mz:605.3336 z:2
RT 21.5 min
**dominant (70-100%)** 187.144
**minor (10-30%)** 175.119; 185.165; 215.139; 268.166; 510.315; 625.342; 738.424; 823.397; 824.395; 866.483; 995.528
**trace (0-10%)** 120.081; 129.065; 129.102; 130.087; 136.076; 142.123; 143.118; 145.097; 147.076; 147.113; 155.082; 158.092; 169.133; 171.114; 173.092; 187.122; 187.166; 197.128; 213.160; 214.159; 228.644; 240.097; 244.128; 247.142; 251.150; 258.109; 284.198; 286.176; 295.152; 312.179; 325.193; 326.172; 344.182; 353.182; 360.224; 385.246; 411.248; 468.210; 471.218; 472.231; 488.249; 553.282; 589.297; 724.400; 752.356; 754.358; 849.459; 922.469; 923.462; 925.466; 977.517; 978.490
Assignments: 175.12 is y1; 312.18 is y2; 411.25 is y3; 510.32 is y4; 625.34 is y5; 738.42 is y6; 866.48 is y7; 995.53 is y8; 215.14 is b2; 344.18 is b3; 158.09 is y1-NH3; 295.15 is y2-NH3; 849.46 is y7-NH3; 977.52 is y8-H2O; 197.13 is b2-H2O; 326.17 is b3-H2O; 187.14 is a2; 240.10 is internal EQ-H2O; 258.11 is internal EQ
Ranking:
* TLEQIDVVHR: 99%
Mods: none; Formula: C52H88N16O17; Monoisotopic mass: 1208.6513 Da; Mass error: +1.1 ppm; Matched intensity: 57%; Backbone bonds with an ion: 8 of 9; Species: Gallus gallus; Observed mass: 1208.653 Da; Residues the ladder does not order: T1-L2
Probable second peptide in the scan: ATIVAYTPSER (2+, m/z 604.32): 173.09 is b2; 286.18 is b3; 385.25 is b4; 488.25 is y4; 589.30 is y5; 752.36 is y6; 823.40 is y7; 922.47 is y8

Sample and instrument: The analysed material came from Gallus gallus. The study asks how gut bacteria of laying hens use myo-inositol, using anaerobic enrichment cultures from ileal and caecal digesta of three hens grown in minimal medium without myo-inositol, with unlabelled myo-inositol or with 13C-labelled myo-inositol. Cultures were sampled over a 36 h time course for metaproteomics with protein stable-isotope probing and 13C-NMR metabolomics. Recorded for this sample: material: enrichment culture cell pellet from caecal digesta; treatment: 13C-labelled myo-inositol, 1 mM; dose: 1 mM; time: 8 hour incubation; medium: anaerobic minimal medium, 39 °C. Protease for the digest: trypsin. Run on Q Exactive HF, fragmented with HCD.